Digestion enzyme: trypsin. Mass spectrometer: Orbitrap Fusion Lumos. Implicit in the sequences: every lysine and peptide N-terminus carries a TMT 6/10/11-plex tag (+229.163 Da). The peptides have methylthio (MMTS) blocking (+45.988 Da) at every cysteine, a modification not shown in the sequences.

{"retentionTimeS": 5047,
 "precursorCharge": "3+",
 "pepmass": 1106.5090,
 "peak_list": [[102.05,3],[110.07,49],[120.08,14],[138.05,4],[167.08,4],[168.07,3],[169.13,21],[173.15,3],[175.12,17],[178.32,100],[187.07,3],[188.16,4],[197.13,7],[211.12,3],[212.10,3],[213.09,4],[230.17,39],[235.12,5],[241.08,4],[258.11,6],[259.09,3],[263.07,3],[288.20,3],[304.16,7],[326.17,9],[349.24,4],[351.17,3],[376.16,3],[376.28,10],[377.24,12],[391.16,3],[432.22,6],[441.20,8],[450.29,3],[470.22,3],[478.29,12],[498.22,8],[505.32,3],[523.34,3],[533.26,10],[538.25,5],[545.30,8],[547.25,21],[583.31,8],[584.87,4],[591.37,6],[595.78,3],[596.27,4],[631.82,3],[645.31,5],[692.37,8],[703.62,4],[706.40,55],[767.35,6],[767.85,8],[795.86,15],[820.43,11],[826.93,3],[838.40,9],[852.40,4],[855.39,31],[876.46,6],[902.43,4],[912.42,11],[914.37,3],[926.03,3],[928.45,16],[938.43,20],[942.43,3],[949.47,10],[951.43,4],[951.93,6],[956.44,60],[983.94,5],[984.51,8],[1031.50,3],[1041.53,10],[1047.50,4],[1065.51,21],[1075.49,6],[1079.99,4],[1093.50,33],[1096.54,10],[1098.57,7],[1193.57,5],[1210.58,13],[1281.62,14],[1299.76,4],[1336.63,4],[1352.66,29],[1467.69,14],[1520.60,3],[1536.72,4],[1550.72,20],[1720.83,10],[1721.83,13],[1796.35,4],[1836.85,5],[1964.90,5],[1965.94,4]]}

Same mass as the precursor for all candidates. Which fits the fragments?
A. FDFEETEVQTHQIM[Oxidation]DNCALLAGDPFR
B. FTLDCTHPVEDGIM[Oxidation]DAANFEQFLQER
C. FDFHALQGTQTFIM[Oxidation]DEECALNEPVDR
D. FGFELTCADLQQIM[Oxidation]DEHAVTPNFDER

B

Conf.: 0.99
What each peak is:
175.12 → y_1
304.16 → y_2
432.22 → y_3
545.30 → y_4
692.37 → y_5
820.43 → y_6
949.47 → y_7
1096.54 → y_8
1210.58 → y_9
1281.62 → y_10
1352.66 → y_11
1467.69 → y_12
377.24 → b_1
478.29 → b_2
591.37 → b_3
706.40 → b_4
855.39 → b_5
956.44 → b_6
1093.50 → b_7
547.25 → b_7++
595.78 → b_8++
645.31 → b_9++
767.35 → b_11++
795.86 → b_12++
852.40 → b_13++
1193.57 → y_9-NH3
1550.72 → y_13-CH4SO
1720.83 → y_15-CH4SO
1964.90 → y_17-CH4SO
938.43 → b_6-H2O
1075.49 → b_7-H2O
538.25 → b_7-H2O++
349.24 → a_1
450.29 → a_2
928.45 → a_6
1065.51 → a_7
169.13 → internal PV-CO
187.07 → internal DA
197.13 → internal PV
235.12 → internal HP
258.11 → internal EQ
263.07 → internal M[Oxidation]D
326.17 → internal PVE
376.16 → internal IM[Oxidation]D
391.16 → internal NFE
441.20 → internal PVED
498.22 → internal PVEDG
102.05 → imm E
110.07 → imm H
120.08 → imm F
230.17 → whole tag
596.27 → b_8++ isotope
767.85 → b_11++ isotope
1721.83 → y_15-CH4SO isotope